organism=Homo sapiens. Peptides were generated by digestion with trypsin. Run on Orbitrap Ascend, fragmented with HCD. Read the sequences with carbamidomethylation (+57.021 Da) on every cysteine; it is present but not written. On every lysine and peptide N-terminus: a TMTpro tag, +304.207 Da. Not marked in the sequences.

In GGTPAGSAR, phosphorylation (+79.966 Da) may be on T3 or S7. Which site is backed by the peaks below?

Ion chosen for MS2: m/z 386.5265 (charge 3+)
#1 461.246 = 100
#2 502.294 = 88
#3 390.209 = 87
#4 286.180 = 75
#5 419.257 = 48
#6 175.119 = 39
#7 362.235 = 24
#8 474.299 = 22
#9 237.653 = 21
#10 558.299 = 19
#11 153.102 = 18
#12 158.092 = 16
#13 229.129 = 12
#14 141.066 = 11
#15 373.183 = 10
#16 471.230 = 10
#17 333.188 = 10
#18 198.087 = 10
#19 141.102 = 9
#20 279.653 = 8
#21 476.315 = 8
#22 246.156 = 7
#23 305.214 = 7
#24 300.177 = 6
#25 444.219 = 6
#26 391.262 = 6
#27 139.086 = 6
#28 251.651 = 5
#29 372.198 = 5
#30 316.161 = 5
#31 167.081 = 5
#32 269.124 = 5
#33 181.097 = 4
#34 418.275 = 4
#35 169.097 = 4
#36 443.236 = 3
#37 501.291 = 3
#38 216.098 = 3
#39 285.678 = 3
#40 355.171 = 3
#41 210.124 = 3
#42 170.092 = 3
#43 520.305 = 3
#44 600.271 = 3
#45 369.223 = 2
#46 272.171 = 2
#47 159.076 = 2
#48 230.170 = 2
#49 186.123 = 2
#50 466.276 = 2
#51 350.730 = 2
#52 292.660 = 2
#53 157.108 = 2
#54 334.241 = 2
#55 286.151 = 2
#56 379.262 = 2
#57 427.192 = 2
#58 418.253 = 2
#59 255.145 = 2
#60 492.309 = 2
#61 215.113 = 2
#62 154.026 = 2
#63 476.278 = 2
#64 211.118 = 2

The observation of y4 at 390.209, y5 at 461.246 and y6 at 558.299 is consistent with T3 and inconsistent with S7. The modification lies on T3, hence GGT[Phospho]PAGSAR.

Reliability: confident
Peaks accounted for: 175.119 (y1), 246.156 (y2), 333.188 (y3), 390.209 (y4), 461.246 (y5), 558.299 (y6), 279.653 (y6++), 362.235 (b1), 419.257 (b2), 600.271 (b3), 157.108 (y1-H2O), 158.092 (y1-NH3), 229.129 (y2-NH3), 316.161 (y3-NH3), 372.198 (y4-H2O), 373.183 (y4-NH3), 443.236 (y5-H2O), 444.219 (y5-NH3), 502.294 (b3-H3PO4), 334.241 (a1), 391.262 (a2), 141.066 (int. SA-H2O), 141.102 (int. PA-CO), 159.076 (int. SA), 169.097 (int. PA), 198.087 (int. AGS-H2O), 216.098 (int. AGS), 305.214 (intact tag)